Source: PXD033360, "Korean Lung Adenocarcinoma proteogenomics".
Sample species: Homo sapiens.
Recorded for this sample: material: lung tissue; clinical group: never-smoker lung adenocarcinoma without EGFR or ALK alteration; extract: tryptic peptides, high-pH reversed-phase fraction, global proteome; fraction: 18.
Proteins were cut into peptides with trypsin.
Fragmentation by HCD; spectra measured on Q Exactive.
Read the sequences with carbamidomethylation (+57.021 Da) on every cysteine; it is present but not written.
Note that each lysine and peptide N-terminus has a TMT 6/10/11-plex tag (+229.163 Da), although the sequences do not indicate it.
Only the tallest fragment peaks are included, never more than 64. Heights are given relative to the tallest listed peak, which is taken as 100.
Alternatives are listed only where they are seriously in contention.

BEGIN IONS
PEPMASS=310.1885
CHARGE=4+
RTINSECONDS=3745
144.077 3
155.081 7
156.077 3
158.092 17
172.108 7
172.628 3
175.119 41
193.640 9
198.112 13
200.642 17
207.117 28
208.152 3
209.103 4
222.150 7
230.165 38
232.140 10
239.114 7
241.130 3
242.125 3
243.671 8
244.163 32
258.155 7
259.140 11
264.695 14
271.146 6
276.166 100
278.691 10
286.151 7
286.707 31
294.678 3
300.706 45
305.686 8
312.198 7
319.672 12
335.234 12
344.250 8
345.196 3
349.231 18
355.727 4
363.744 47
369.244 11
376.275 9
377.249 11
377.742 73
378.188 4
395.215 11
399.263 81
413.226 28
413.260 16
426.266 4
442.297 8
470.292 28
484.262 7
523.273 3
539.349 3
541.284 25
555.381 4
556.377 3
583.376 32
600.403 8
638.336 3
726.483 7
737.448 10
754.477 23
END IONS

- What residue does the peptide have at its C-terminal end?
  R (arginine).

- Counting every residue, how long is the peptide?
  The peptide has 9 residues.

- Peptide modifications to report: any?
  None to report.

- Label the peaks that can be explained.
  155.08 -> PG internal, 158.09 -> y1-17, 175.12 -> y1, 193.64 -> b1(2+), 198.11 -> y3-18(2+), 207.12 -> y3(2+), 209.10 -> AH internal, 239.11 -> HT internal, 244.16 -> b2(2+), 258.16 -> y2-18, 259.14 -> y2-17, 271.15 -> y5(2+), 276.17 -> y2, 300.71 -> b3(2+), 305.69 -> parent-18(4+), 319.67 -> y6(2+), 349.23 -> b4(2+), 377.74 -> b5(2+), 395.22 -> y3-18, 413.23 -> y3, 413.26 -> b6(2+), 470.29 -> b2-17, 484.26 -> y4, 523.27 -> y5-18, 541.28 -> y5, 583.38 -> b3-17, 600.40 -> b3, 638.34 -> y6, 726.48 -> a5, 737.45 -> b5-17, 754.48 -> b5

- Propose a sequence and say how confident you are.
  1. RTLPGAHTR [0.99]